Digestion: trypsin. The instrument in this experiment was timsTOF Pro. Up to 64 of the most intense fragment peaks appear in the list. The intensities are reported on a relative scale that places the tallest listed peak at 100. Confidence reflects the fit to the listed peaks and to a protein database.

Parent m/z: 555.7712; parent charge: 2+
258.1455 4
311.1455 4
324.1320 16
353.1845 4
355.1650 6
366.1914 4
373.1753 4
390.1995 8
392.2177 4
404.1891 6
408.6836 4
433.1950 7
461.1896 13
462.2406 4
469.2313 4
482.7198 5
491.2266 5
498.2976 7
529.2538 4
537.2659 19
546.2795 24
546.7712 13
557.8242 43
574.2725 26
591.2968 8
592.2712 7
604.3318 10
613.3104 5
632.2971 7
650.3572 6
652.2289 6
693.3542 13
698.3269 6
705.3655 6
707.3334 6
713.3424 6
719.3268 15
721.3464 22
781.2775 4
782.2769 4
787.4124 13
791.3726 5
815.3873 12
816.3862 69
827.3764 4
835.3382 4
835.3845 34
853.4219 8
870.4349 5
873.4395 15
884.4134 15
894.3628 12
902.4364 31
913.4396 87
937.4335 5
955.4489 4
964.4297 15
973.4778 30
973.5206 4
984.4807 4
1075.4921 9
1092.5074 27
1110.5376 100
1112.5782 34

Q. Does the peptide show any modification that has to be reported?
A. Modifications to report: none.

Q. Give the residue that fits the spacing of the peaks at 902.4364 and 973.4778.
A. The gap is 71.0414, which matches alanine (A), residue mass 71.0371.

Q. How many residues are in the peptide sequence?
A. Peptide length = 9 residues.

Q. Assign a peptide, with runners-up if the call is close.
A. {"HADHLFNEK": "almost certain, 99%"}

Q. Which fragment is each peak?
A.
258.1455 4 y2-H2O
311.1455 4 none
324.1320 16 b3
353.1845 4 none
355.1650 6 none
366.1914 4 none
373.1753 4 y3-NH3
390.1995 8 y3
392.2177 4 none
404.1891 6 none
408.6836 4 none
433.1950 7 a4
461.1896 13 b4
462.2406 4 none
469.2313 4 none
482.7198 5 b8++
491.2266 5 none
498.2976 7 none
529.2538 4 none
537.2659 19 y4
546.2795 24 a5
546.7712 13 p-H2O++
557.8242 43 none
574.2725 26 b5
591.2968 8 none
592.2712 7 none
604.3318 10 none
613.3104 5 none
632.2971 7 none
650.3572 6 y5
652.2289 6 none
693.3542 13 none
698.3269 6 none
705.3655 6 none
707.3334 6 none
713.3424 6 none
719.3268 15 none
721.3464 22 b6
781.2775 4 none
782.2769 4 none
787.4124 13 y6
791.3726 5 none
815.3873 12 none
816.3862 69 none
827.3764 4 none
835.3382 4 none
835.3845 34 b7
853.4219 8 none
870.4349 5 none
873.4395 15 none
884.4134 15 none
894.3628 12 none
902.4364 31 y7
913.4396 87 none
937.4335 5 none
955.4489 4 none
964.4297 15 b8
973.4778 30 y8
973.5206 4 none
984.4807 4 none
1075.4921 9 none
1092.5074 27 none
1110.5376 100 p
1112.5782 34 none

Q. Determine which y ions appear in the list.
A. y3, y4, y5, y6, y7 and y8.